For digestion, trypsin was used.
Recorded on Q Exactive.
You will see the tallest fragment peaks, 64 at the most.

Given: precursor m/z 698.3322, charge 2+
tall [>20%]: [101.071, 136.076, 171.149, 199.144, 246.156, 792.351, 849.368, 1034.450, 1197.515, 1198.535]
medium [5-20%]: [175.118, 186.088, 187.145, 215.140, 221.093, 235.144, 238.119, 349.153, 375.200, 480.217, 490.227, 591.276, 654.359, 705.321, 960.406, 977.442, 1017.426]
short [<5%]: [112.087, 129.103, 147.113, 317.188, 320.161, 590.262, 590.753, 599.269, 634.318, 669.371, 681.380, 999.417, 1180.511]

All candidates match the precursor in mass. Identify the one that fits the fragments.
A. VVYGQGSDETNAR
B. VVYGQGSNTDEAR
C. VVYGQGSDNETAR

Choose B, VVYGQGSNTDEAR. Matched b and y fragment ions: 10 for A, 13 for B and 10 for C.

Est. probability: 99%
Peak annotations: {"101.071": "immonium Q", "112.087": "immonium R-NH3", "136.076": "immonium Y", "171.149": "a2", "175.118": "y1", "186.088": "internal GQ", "199.144": "b2", "221.093": "internal YG", "246.156": "y2", "320.161": "internal VYG", "349.153": "internal YGQ", "375.200": "y3", "480.217": "y9-H2O^2+", "490.227": "y4", "590.262": "y11-H2O^2+", "590.753": "y11-NH3^2+", "591.276": "y5", "599.269": "y11^2+", "705.321": "y6", "792.351": "y7", "849.368": "y8", "960.406": "y9-NH3", "977.442": "y9", "1017.426": "y10-NH3", "1034.450": "y10", "1197.515": "y11"}